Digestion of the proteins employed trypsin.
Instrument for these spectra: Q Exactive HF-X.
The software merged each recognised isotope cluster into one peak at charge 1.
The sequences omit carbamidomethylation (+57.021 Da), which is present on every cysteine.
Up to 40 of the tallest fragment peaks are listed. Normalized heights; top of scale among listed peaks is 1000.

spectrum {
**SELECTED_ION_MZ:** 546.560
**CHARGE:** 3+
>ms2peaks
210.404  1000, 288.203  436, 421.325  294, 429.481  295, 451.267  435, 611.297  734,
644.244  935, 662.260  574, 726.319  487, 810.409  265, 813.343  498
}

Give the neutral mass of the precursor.
1636.658 Da, the result of (m/z minus 1.00728) times 3.

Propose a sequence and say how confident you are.
ECRSEYSDCYIR, 0.99

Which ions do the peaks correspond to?
m/z 288.20: y2
m/z 451.27: y3
m/z 611.30: y4
m/z 726.32: y5
m/z 813.34: y6
m/z 662.26: b5
m/z 644.24: b5-H2O

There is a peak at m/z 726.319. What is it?
Identity of m/z 726.319: y5 - the last 5 residues (DCYIR), charge 1+.

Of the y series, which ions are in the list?
y2, y3, y4, y5 and y6.